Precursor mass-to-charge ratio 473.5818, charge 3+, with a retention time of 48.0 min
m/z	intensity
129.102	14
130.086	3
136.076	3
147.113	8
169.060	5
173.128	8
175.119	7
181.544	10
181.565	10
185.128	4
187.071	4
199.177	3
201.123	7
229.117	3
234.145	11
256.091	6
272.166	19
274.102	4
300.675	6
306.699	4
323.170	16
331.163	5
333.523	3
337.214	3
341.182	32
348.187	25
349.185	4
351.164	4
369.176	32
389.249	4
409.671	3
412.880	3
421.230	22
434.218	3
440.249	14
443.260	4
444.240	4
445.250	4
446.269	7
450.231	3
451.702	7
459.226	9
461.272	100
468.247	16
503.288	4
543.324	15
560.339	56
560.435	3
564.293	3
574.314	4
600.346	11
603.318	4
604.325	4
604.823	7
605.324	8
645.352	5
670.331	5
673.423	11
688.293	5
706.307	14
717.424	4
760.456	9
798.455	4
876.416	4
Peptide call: KEM[+15.9949]TEALGPGTIR, probability 0.85
Monoisotopic mass: 1417.7235 Da
Precursor mass error: +0.0 ppm
Share of listed intensity explained: 19%
Backbone bonds with an ion: 6 of 12
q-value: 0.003
Source protein: Major vault protein (Mvp, Q9EQK5)
Residues: 796-808
Species: Mus musculus
Neutral mass: 1417.724 Da
Cleavage: one end was not made by the enzyme
Labelled peaks:
- y_1, 175.119
- y_3, 389.249
- y_4, 446.269
- y_5, 543.324
- y_5++, 272.166
- y_6, 600.346
- y_6++, 300.675
- b_6, 706.307
- b_8, 876.416
- b_3-CH4SO, 341.182
- b_6-H2O, 688.293

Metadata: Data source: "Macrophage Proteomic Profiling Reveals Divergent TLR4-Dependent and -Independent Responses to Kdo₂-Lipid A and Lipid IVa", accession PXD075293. The sample was obtained from Mus musculus. Sample details: strain: immortalized bone-marrow-derived macrophages (iBMDM); material: cells; genotype: wild type; treatment: Pam3CSK4 priming then transfected Kdo2-lipid A (double stimulation); time: 6 h priming then 24 h transfection. Proteins were subjected to digestion with trypsin. Precursors were fragmented using HCD; instrument: LTQ Orbitrap Elite.